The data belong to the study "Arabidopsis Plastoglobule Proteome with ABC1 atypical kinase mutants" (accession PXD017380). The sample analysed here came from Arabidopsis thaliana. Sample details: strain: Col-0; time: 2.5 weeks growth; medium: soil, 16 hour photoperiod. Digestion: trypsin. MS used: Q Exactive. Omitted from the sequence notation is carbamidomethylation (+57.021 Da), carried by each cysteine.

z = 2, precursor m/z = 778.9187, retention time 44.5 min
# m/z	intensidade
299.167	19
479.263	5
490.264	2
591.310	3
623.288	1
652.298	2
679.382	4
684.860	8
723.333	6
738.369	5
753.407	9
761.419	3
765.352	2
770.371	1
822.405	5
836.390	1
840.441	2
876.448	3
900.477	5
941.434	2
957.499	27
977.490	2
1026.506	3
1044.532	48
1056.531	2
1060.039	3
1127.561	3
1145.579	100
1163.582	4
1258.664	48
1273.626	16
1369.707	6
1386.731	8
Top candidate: GIQITSGFFQIW(kyn)R
Match probability: 85%
Mods: oxidation to kynurenine on W12
Chemical formula: C73H109N19O19
Monoisotopic mass: 1555.8147 Da
Precursor error: +5.2 ppm
Share of listed intensity explained: 74%
Bonds covered: 7 of 12
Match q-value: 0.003
Observed mass: 1555.823 Da
Order not fixed by the main ion series: G1-I2, F9-R13
Peak identities: y5 at 753.407, y6 at 900.477, y7 at 957.499, y8 at 1044.532, y9 at 1145.579, y10 at 1258.664, y11 at 1386.731, y9-H2O at 1127.561, y11-NH3 at 1369.707, y11-H2O²⁺ at 684.860